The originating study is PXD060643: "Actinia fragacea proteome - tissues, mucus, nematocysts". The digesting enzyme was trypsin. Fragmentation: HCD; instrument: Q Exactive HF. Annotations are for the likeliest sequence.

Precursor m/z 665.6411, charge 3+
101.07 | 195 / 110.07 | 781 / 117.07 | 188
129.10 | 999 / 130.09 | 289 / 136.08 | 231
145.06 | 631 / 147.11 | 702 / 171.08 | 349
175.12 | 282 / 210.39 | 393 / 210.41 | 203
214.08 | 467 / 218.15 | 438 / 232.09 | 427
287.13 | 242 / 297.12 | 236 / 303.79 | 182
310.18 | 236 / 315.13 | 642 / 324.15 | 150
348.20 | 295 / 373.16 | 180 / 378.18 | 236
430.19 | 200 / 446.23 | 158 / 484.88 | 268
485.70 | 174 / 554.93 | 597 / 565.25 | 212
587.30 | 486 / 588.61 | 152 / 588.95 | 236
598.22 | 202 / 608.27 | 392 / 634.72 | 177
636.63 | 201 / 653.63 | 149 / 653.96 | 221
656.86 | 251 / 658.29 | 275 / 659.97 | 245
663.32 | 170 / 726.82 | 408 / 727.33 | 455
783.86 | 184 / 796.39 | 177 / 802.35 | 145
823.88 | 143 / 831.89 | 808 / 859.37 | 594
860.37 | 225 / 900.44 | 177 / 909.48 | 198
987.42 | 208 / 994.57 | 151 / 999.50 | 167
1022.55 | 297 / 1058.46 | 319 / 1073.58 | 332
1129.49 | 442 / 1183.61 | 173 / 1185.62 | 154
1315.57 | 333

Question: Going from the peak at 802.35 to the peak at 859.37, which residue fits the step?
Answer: The interval measures 57.02 and matches glycine (G), residue mass 57.02.

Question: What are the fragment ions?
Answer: 101.07 -> immonium Q | 110.07 -> immonium H | 117.07 -> a2 | 129.10 -> y1-H2O | 130.09 -> y1-NH3 | 145.06 -> b2 | 147.11 -> y1 | 214.08 -> b3-H2O | 218.15 -> y2 | 232.09 -> b3 | 315.13 -> b4-H2O | 324.15 -> int HW | 348.20 -> int PLH | 373.16 -> y6²⁺ | 378.18 -> y3 | 430.19 -> b5 | 485.70 -> y9-NH3²⁺ | 565.25 -> y11²⁺ | 588.61 -> y16³⁺ | 608.27 -> y5 | 636.63 -> y18³⁺ | 658.29 -> y12²⁺ | 659.97 -> prec-NH3³⁺ | 726.82 -> y13²⁺ | 727.33 -> y6-H2O | 802.35 -> y7 | 831.89 -> y15²⁺ | 859.37 -> y8 | 987.42 -> y9 | 1058.46 -> y10 | 1129.49 -> y11 | 1315.57 -> y12

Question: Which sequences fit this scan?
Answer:
* SGSTPLHWAAQGGHTEC(+57.02)AK (confident, 99%)